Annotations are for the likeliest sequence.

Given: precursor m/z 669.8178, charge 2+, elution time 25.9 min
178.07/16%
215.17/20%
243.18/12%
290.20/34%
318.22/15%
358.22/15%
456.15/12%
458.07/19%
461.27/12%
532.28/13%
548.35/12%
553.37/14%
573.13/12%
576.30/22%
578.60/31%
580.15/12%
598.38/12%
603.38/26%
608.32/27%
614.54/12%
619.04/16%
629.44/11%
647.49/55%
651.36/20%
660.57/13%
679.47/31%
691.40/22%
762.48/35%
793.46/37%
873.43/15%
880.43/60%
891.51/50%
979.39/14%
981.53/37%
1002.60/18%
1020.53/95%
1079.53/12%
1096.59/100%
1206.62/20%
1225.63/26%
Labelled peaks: 461.27 -> y4 | 608.32 -> y5 +F | 679.47 -> y6 +A | 793.46 -> y7 +N | 880.43 -> y8 +S | 981.53 -> y9 +T | 1096.59 -> y10 +D | 1225.63 -> y11 +E | 243.18 -> b2 +LE | 358.22 -> b3 +D | 1079.53 -> y10-NH3 | 215.17 -> a2
Call: LEDTSNAFNTAR, probability 99%
Modifications: none
Elemental formula: C55H87N17O22
Calculated mass: 1337.6212 Da
Matched intensity: 38%
Bonds covered: 8 of 11
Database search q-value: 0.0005
Neutral mass: 1337.621 Da
Order not fixed by the main ion series: N9-R12

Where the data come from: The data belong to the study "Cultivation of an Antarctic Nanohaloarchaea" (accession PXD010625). Conditions of this sample: run type: fraction series; organism: Candidatus Nanohaloarchaeum antarcticus with Halorubrum lacusprofundi (enrichment co-culture); material: cells (whole cell protein extract); extract: SDS-PAGE gel slice, in-gel trypsin digest; fraction: gel slice 175-315 kDa. Digestion protease: trypsin. The measurements were made on Orbitrap Fusion Lumos. Fragment masses are of low resolution, good to about 0.5 m/z.